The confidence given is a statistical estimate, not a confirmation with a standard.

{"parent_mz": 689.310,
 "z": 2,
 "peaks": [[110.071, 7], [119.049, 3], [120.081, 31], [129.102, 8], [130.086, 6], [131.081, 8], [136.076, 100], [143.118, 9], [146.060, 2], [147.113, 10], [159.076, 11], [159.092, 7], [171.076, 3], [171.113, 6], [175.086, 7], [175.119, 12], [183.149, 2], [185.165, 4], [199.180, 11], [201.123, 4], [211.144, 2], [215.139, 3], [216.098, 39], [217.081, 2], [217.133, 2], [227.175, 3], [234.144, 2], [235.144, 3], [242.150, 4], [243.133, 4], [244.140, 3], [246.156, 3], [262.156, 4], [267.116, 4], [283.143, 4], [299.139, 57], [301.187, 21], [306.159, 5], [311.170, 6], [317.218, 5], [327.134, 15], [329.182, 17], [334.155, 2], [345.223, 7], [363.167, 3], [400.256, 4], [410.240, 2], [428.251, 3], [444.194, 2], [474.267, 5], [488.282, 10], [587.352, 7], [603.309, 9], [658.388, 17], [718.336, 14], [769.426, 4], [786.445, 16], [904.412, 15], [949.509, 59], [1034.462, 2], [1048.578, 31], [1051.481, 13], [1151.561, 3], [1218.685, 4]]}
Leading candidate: YYFWDDGNGLK
Probability correct: 99%
Modified residues: none
Calculated mass: 1376.6037 Da
Share of listed intensity explained: 47%
Bonds covered: 7 of 10
Stretches of unproven order: G7-N8, G9-L10
Fragment assignments: 147.113 y(1) | 317.218 y(3) | 488.282 y(5) | 603.309 y(6) | 718.336 y(7) | 904.412 y(8) | 1051.481 y(9) | 327.134 b(2) | 129.102 y(1)-H2O | 130.086 y(1)-NH3 | 444.194 y(8)-NH3++ | 1034.462 y(9)-NH3 | 299.139 a(2) | 143.118 GL-CO internal | 171.113 GL internal | 306.159 FW-CO internal | 334.155 FW internal | 120.081 imm(F) | 136.076 imm(Y) | 159.092 imm(W)

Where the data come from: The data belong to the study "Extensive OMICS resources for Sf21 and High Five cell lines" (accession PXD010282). The study covers Spodoptera frugiperda and Trichoplusia ni. Recorded for this sample: strain: Sf21; material: cells; extract: tryptic peptides, high pH reversed-phase prefractionated; method: MaxQuant Andromeda peak list, HCD FTMS. enzyme=trypsin. Processing: isotope clusters collapsed and converted to charge 1; other peaks left as measured.